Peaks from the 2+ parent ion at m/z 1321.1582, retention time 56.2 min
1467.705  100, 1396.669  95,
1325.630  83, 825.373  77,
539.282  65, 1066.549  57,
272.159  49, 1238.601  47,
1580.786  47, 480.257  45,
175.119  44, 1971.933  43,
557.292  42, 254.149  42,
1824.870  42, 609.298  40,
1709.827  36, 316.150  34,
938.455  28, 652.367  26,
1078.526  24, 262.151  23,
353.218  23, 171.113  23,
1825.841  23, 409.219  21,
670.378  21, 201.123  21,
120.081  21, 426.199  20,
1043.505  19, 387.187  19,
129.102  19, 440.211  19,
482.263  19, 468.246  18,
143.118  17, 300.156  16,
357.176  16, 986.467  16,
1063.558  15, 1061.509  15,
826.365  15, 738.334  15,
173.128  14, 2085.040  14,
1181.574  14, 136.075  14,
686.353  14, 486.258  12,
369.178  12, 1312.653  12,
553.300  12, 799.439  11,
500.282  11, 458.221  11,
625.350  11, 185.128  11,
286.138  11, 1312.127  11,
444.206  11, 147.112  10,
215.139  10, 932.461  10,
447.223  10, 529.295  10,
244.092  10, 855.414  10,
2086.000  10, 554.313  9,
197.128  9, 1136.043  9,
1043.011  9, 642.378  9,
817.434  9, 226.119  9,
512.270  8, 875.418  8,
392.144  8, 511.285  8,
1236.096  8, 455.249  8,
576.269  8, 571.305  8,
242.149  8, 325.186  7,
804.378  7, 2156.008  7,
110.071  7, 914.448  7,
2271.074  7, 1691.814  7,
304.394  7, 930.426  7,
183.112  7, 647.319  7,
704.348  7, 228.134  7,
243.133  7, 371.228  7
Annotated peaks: y1 at 175.119; y2 at 262.151; y3 at 409.219; y4 at 480.257; y5 at 609.298; y6 at 738.334; y7 at 825.373; y8 at 938.455; y9 at 1066.549; y10 at 1181.574; y11 at 1238.601; y12 at 1325.630; y13 at 1396.669; y14 at 1467.705; y15 at 1580.786; y16 at 1709.827; y16(2+) at 855.414; y17 at 1824.870; y18 at 1971.933; y18(2+) at 986.467; y19(2+) at 1043.011; y20(2+) at 1078.526; y21 at 2271.074; y21(2+) at 1136.043; y23(2+) at 1236.096; b2 at 171.113; b3 at 272.159; b4 at 371.228; b5 at 486.258; b6 at 557.292; b7 at 670.378; b8 at 817.434; b9 at 932.461; b10 at 1061.509; y16-18 at 1691.814; b3-18 at 254.149; b4-18 at 353.218; b5-18 at 468.246; b6-18 at 539.282; b7-18 at 652.367; b8-18 at 799.439; b10-18 at 1043.505; a2 at 143.118; a6 at 529.295; a7 at 642.378; precursor-17(2+) at 1312.653; int(TV-28) at 173.128; int(TV-18) at 183.112; int(AL) at 185.128; int(IT-18) at 197.128; int(TV) at 201.123; int(IT) at 215.139; int(EL) at 243.133; int(VDA) at 286.138; int(DAL) at 300.156; int(TVD) at 316.150; int(TVDA) at 387.187; int(FDE) at 392.144; int(DALF) at 447.223; Imm-F at 120.081
ID: GITVDALFDELAASGDKISEEAFSR
Certainty: very strong
Formula: C115H181N29O42
Calculated mass: 2640.2919 Da
Share of listed intensity explained: 78%
Bonds covered: 23 of 24
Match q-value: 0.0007
Protein match: Uncharacterized protein (PCOR1329_LOCUS28086, A0ABN9SAM1)

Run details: Taxonomy: Prorocentrum donghaiense. Conditions of this sample: material: cells (field phytoplankton); setting: coastal sea, dinoflagellate bloom area; extract: tryptic peptides, high-pH reversed-phase fraction. The proteins had been digested by trypsin. Acquisition details: instrument Q Exactive HF, fragmentation HCD.